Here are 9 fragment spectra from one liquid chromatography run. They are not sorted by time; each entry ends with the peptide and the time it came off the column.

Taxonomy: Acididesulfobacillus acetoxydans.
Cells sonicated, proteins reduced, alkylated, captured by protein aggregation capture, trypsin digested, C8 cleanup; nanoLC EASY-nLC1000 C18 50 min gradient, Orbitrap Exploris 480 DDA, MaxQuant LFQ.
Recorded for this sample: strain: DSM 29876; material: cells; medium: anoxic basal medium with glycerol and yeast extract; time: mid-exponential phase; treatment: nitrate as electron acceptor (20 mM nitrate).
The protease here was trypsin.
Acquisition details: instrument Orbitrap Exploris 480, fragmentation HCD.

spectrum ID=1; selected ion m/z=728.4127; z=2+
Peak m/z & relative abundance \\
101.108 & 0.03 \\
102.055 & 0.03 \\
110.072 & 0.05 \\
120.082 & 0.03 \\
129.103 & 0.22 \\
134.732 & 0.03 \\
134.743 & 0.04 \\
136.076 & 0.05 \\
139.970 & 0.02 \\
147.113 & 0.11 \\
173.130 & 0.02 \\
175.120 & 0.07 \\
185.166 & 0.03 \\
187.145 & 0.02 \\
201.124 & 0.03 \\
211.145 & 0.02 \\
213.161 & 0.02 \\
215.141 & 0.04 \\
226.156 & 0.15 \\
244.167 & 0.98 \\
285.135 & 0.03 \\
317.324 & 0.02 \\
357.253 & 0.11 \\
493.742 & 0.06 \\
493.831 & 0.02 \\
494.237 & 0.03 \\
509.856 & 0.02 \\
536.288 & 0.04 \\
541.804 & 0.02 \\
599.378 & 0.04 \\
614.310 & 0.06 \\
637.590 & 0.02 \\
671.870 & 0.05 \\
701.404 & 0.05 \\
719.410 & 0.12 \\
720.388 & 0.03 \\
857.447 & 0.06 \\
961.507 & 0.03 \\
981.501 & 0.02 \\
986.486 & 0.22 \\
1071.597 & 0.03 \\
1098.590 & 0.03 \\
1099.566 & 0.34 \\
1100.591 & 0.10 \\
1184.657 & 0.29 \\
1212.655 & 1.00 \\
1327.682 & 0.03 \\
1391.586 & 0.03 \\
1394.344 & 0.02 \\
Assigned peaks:
* 147.113 = y1
* 244.167 = y2
* 357.253 = y3
* 599.378 = y5
* 671.870 = y11^2+
* 215.141 = b2
* 857.447 = b7
* 986.486 = b8
* 493.742 = b8^2+
* 1099.566 = b9
* 1212.655 = b10
* 129.103 = y1-H2O
* 226.156 = y2-H2O
* 187.145 = a2
* 1184.657 = a10
* 719.410 = parent-H2O^2+
* 211.145 = internal-LP
* 101.108 = immonium K
* 102.055 = immonium E
Suggested sequence: LTEELRDEILPK
P(correct): 0.98
RT (min): 22.3

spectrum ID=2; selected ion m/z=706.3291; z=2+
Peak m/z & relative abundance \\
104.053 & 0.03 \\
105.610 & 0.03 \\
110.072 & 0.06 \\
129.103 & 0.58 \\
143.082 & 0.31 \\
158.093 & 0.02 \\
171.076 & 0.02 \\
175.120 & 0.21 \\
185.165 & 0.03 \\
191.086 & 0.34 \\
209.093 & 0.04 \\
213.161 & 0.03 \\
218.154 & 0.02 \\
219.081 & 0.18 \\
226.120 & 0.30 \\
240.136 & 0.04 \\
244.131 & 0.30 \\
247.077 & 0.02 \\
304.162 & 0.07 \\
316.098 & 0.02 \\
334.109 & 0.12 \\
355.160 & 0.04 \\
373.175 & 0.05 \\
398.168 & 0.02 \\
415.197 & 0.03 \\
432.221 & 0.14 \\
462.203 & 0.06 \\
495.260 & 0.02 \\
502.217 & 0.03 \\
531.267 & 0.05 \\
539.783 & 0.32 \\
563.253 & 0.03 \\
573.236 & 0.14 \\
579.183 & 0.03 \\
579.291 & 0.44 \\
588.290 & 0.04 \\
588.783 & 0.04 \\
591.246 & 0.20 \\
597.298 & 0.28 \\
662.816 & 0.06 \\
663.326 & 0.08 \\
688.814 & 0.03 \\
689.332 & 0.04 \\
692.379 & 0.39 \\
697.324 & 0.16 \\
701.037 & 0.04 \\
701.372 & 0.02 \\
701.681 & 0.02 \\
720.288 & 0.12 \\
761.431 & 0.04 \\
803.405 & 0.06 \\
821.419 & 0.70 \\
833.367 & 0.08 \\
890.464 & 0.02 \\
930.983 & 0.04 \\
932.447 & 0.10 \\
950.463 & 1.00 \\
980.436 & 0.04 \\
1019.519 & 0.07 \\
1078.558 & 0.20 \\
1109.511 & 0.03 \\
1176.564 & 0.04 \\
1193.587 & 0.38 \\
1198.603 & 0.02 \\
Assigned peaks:
* 175.120 = y1
* 304.162 = y2
* 432.221 = y3
* 579.291 = y4
* 692.379 = y5
* 821.419 = y6
* 950.463 = y7
* 1078.558 = y8
* 539.783 = y8^2+
* 1193.587 = y9
* 597.298 = y9^2+
* 662.816 = y10^2+
* 219.081 = b2
* 334.109 = b3
* 462.203 = b4
* 591.246 = b5
* 720.288 = b6
* 833.367 = b7
* 980.436 = b8
* 158.093 = y1-NH3
* 415.197 = y3-NH3
* 803.405 = y6-H2O
* 932.447 = y7-H2O
* 531.267 = y8-NH3^2+
* 1176.564 = y9-NH3
* 588.290 = y9-H2O^2+
* 588.783 = y9-NH3^2+
* 316.098 = b3-H2O
* 573.236 = b5-H2O
* 191.086 = a2
* 563.253 = a5
* 697.324 = parent-H2O^2+
* 244.131 = internal-DK
* 247.077 = internal-MD
* 373.175 = internal-DKE
* 502.217 = internal-DKEE
* 104.053 = immonium M
Suggested sequence: SMDKEELFQER
P(correct): 0.90
RT (min): 16.7

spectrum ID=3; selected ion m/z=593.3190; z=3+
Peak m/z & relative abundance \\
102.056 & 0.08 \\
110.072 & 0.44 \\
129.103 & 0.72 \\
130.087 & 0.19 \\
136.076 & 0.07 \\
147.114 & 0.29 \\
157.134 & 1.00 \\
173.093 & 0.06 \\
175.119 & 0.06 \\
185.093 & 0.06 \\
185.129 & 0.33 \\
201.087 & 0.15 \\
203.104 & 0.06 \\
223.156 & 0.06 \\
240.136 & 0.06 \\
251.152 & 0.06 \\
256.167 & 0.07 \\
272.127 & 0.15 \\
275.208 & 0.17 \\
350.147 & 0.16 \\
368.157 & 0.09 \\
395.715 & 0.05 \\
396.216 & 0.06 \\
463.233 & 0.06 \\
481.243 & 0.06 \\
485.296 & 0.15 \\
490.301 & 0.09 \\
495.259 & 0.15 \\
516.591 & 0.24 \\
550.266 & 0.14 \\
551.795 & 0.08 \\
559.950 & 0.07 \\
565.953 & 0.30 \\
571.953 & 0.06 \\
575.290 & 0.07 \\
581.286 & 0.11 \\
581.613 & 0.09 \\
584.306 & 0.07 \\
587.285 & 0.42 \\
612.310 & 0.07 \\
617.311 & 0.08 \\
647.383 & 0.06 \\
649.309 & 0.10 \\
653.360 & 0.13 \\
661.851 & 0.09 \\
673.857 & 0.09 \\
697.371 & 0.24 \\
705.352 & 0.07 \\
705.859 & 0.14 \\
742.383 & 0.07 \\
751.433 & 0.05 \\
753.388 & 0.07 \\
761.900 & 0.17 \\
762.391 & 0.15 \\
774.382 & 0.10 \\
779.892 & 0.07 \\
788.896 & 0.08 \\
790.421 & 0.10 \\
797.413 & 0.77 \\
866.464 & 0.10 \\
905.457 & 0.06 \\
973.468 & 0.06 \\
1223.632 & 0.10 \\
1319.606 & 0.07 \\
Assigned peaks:
* 147.114 = y1
* 275.208 = y2
* 751.433 = y6
* 866.464 = y7
* 1223.632 = y10
* 612.310 = y10^2+
* 661.851 = y11^2+
* 697.371 = y12^2+
* 761.900 = y13^2+
* 797.413 = y14^2+
* 185.129 = b2
* 256.167 = b3
* 129.103 = y1-H2O
* 130.087 = y1-NH3
* 753.388 = y13-NH3^2+
* 788.896 = y14-NH3^2+
* 157.134 = a2
* 272.127 = internal-AEA
* 102.056 = immonium E
* 136.076 = immonium Y
Suggested sequence: AIAEAVDNKDAEYIKK
P(correct): 0.99
Probably mixed in: ETHLM[Oxidation]MLDHYSQKK, 3+, precursor 592.95. Ions: b3 368.157, b4 481.243, y4 490.301, y5 653.360, y6 790.421
RT (min): 12.5

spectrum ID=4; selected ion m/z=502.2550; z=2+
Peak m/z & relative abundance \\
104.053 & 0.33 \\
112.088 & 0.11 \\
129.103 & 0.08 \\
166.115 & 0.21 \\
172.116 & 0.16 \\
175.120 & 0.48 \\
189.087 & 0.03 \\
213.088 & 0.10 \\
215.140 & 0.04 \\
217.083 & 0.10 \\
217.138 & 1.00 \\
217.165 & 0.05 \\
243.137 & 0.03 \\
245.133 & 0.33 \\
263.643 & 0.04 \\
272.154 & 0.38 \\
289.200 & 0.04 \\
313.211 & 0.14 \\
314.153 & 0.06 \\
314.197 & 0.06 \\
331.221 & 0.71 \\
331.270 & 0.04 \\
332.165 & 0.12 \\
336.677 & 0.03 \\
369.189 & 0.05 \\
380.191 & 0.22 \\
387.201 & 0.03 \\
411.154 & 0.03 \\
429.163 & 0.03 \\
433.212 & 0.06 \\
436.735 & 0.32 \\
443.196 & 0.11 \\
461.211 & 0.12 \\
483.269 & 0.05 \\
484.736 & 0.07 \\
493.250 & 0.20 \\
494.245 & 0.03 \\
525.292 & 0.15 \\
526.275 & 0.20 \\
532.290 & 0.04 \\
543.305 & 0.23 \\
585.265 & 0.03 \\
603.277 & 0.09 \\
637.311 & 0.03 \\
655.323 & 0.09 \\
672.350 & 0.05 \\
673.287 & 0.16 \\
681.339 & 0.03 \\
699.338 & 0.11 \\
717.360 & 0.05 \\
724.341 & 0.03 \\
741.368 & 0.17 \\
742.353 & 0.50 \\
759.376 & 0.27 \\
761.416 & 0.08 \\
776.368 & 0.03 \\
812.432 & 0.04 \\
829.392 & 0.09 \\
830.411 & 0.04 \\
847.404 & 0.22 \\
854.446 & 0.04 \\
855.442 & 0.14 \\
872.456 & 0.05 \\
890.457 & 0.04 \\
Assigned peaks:
* 175.120 = y1
* 331.221 = y2
* 543.305 = y4
* 272.154 = y4^2+
* 672.350 = y5
* 336.677 = y5^2+
* 759.376 = y6
* 380.191 = y6^2+
* 872.456 = y7
* 436.735 = y7^2+
* 245.133 = b2
* 332.165 = b3
* 461.211 = b4
* 673.287 = b6
* 829.392 = b7
* 313.211 = y2-H2O
* 314.197 = y2-NH3
* 525.292 = y4-H2O
* 526.275 = y4-NH3
* 263.643 = y4-NH3^2+
* 655.323 = y5-NH3
* 741.368 = y6-H2O
* 742.353 = y6-NH3
* 854.446 = y7-H2O
* 855.442 = y7-NH3
* 314.153 = b3-H2O
* 443.196 = b4-H2O
* 217.138 = a2
* 433.212 = a4
* 493.250 = parent-H2O^2+
* 189.087 = internal-SE-CO
* 213.088 = internal-PD
* 217.083 = internal-SE
* 369.189 = internal-PDR
* 429.163 = internal-SEPD
* 104.053 = immonium M
* 112.088 = immonium R-NH3
Suggested sequence: MLSEPDRR
P(correct): 0.99
RT (min): 6.5

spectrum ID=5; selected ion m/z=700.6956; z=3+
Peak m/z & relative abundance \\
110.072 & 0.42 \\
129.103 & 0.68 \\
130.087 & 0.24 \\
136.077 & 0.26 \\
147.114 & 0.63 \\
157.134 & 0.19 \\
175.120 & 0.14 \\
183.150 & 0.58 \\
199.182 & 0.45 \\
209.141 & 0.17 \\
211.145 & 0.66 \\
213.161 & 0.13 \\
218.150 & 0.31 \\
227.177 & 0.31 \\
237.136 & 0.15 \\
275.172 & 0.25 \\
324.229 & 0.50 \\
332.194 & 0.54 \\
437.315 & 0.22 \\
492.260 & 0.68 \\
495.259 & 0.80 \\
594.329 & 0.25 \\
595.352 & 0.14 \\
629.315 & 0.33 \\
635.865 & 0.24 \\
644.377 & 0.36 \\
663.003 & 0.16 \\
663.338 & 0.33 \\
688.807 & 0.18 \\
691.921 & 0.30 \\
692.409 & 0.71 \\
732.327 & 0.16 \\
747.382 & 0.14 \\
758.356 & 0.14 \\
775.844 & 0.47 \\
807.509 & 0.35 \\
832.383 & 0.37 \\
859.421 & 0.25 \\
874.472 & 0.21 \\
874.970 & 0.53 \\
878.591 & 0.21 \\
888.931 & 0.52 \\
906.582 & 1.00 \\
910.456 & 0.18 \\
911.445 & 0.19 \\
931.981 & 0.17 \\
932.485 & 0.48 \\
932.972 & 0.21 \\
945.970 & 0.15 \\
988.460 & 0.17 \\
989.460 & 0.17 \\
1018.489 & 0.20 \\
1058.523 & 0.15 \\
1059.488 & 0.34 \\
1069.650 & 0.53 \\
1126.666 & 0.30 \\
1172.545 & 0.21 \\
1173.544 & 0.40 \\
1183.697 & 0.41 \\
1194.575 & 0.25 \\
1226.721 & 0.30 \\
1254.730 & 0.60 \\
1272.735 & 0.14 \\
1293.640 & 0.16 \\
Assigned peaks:
* 175.120 = y1
* 492.260 = y4
* 629.315 = y5
* 758.356 = y6
* 859.421 = y7
* 988.460 = y8
* 1059.488 = y9
* 688.807 = y12^2+
* 732.327 = y13^2+
* 775.844 = y14^2+
* 832.383 = y15^2+
* 888.931 = y16^2+
* 663.003 = y18^3+
* 211.145 = b2
* 324.229 = b3
* 437.315 = b4
* 183.150 = a2
* 110.072 = immonium H
* 136.077 = immonium Y
* 663.338 = y18^3+ 13C
* 989.460 = y8 13C
Suggested sequence: IPILLSSSTEAETEHPYGR
P(correct): 0.99
Probably mixed in: LPIRDVLVYGGAK, 2+, precursor 700.92. Ions: y1 147.114, y2 218.150, y3 275.172, y4 332.194, y5 495.259, y6 594.329, b7 807.509, b8 906.582, b9 1069.650, b10 1126.666, b11 1183.697, b12 1254.730
RT (min): 25.2

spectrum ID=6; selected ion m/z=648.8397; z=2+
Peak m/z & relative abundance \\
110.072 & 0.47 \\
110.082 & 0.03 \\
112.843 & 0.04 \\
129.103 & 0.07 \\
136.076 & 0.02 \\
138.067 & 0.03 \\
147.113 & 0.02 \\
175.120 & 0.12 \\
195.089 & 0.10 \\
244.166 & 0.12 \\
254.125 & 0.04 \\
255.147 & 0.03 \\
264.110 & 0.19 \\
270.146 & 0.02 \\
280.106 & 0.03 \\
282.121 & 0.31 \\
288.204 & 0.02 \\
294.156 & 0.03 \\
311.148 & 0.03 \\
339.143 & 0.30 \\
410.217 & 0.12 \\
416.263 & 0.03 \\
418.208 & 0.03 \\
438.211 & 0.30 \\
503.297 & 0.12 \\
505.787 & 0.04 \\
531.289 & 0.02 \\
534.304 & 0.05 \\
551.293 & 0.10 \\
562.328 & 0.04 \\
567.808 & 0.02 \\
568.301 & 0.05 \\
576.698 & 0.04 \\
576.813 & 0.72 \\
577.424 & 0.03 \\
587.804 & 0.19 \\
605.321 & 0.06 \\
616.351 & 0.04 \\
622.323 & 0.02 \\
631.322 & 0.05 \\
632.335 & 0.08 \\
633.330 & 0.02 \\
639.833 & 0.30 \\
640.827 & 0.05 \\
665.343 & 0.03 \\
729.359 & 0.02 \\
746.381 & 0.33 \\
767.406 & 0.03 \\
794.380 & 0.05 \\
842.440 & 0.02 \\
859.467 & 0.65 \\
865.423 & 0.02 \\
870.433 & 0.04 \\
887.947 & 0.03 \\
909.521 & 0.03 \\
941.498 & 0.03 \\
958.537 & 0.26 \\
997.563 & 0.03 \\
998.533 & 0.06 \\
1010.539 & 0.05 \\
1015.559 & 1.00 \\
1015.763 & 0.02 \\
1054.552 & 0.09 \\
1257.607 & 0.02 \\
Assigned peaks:
* 175.120 = y1
* 288.204 = y2
* 416.263 = y3
* 503.297 = y4
* 632.335 = y5
* 746.381 = y6
* 859.467 = y7
* 958.537 = y8
* 1015.559 = y9
* 576.813 = y10^2+
* 605.321 = y11^2+
* 282.121 = b3
* 339.143 = b4
* 438.211 = b5
* 551.293 = b6
* 665.343 = b7
* 794.380 = b8
* 729.359 = y6-NH3
* 842.440 = y7-NH3
* 998.533 = y9-NH3
* 567.808 = y10-H2O^2+
* 568.301 = y10-NH3^2+
* 264.110 = b3-H2O
* 254.125 = a3
* 311.148 = a4
* 410.217 = a5
* 639.833 = parent-H2O^2+
* 195.089 = internal-GH
* 294.156 = internal-HGV
* 110.072 = immonium H
Suggested sequence: SGHGVLNESQIR
P(correct): 0.99
RT (min): 10.2

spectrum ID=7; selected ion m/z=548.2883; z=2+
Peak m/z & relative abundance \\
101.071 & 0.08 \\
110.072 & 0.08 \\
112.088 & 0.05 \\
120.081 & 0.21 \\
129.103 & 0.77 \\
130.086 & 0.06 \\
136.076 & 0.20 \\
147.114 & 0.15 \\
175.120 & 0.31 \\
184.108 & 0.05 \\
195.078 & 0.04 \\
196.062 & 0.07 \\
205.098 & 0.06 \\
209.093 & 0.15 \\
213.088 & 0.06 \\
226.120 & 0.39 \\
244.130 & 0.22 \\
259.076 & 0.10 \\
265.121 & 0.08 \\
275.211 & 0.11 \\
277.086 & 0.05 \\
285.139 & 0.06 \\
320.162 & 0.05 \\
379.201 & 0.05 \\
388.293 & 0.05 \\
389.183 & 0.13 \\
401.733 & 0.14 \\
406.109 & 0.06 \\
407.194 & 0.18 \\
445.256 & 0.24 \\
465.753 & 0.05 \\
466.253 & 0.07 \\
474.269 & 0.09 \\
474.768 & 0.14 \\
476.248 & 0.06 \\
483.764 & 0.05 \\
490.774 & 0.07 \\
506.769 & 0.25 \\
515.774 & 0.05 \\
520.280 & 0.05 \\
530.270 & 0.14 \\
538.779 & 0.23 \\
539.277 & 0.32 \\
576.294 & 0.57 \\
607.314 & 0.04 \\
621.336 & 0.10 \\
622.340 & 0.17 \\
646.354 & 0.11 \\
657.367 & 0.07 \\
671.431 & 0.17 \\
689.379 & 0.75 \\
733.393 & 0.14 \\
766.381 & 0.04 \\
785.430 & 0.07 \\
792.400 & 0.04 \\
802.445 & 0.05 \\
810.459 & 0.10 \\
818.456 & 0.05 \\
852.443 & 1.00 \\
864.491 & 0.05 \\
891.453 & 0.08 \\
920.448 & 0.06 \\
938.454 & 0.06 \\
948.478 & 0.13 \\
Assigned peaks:
* 175.120 = y1
* 445.256 = y4
* 576.294 = y5
* 689.379 = y6
* 852.443 = y7
* 490.774 = y8^2+
* 244.130 = b2
* 407.194 = b3
* 520.280 = b4
* 226.120 = b2-H2O
* 389.183 = b3-H2O
* 379.201 = a3
* 539.277 = parent-H2O^2+
* 101.071 = immonium Q
* 112.088 = immonium R-NH3
* 136.076 = immonium Y
Suggested sequence: DKYLMAQAR
P(correct): 0.99
RT (min): 10.7

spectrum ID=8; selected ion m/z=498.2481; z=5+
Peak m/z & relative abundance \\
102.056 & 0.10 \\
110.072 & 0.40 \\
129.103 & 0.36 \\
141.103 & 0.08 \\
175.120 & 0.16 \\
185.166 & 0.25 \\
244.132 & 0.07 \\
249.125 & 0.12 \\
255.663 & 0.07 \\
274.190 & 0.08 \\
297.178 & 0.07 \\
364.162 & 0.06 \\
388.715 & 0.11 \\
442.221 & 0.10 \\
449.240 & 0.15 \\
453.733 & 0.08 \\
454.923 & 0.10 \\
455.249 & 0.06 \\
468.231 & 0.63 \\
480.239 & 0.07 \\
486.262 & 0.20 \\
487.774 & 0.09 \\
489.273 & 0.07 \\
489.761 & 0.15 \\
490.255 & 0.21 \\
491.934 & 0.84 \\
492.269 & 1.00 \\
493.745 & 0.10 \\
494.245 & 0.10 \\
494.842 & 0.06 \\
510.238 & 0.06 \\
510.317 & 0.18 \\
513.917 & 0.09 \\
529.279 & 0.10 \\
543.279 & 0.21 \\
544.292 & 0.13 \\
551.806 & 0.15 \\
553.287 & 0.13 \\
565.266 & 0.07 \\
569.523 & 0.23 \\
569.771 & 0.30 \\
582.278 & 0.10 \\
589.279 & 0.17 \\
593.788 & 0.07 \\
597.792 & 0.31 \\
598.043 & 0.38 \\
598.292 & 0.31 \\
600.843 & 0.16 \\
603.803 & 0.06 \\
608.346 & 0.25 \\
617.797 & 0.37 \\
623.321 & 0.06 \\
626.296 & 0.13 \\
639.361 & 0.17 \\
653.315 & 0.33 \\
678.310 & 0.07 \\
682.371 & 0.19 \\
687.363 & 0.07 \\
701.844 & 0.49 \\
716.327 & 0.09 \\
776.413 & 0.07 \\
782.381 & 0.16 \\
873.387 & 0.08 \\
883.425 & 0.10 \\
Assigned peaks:
* 175.120 = y1
* 274.190 = y2
* 510.317 = y4
* 255.663 = y4^2+
* 639.361 = y5
* 776.413 = y6
* 388.715 = y6^2+
* 582.278 = y9^2+
* 617.797 = y10^2+
* 653.315 = y11^2+
* 701.844 = y12^2+
* 468.231 = y12^3+
* 513.917 = y13^3+
* 883.425 = y15^2+
* 589.279 = y15^3+
* 716.327 = y18^3+
* 297.178 = b5^2+
* 543.279 = b9^2+
* 185.166 = a2
* 494.842 = parent-NH3^5+
* 364.162 = internal-HEP
* 510.238 = internal-KDHE
* 102.056 = immonium E
* 110.072 = immonium H
Suggested sequence: VLKDHEPEHPAAEEEHEHVVR
P(correct): 0.99
RT (min): 8.4

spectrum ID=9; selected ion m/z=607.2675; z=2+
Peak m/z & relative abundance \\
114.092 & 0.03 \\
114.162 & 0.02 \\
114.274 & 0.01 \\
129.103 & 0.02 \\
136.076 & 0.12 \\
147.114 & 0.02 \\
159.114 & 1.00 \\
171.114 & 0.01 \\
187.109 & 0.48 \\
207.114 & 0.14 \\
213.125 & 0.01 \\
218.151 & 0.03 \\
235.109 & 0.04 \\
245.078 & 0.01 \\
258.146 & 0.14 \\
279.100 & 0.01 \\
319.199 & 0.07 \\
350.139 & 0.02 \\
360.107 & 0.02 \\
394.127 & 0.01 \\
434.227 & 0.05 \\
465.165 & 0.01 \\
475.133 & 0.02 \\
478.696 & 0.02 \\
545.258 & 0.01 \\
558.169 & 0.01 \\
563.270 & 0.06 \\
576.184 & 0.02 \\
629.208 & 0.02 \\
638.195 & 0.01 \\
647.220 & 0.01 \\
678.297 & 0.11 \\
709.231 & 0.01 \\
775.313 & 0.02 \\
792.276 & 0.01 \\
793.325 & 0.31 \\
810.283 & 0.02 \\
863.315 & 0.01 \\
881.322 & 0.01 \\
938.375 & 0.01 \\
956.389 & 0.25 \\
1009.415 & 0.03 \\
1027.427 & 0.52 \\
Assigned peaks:
* 147.114 = y1
* 218.151 = y2
* 319.199 = y3
* 434.227 = y4
* 563.270 = y5
* 678.297 = y6
* 793.325 = y7
* 956.389 = y8
* 478.696 = y8^2+
* 1027.427 = y9
* 187.109 = b2
* 258.146 = b3
* 129.103 = y1-H2O
* 545.258 = y5-H2O
* 775.313 = y7-H2O
* 938.375 = y8-H2O
* 1009.415 = y9-H2O
* 159.114 = a2
* 171.114 = internal-VA
* 207.114 = internal-AY-CO
* 235.109 = internal-AY
* 245.078 = internal-DE
* 279.100 = internal-YD
* 350.139 = internal-AYD
* 360.107 = internal-DDE
* 394.127 = internal-YDD
* 465.165 = internal-AYDD
* 475.133 = internal-DDED
* 136.076 = immonium Y
Suggested sequence: SVAYDDEDTAK
P(correct): 0.99
RT (min): 8.3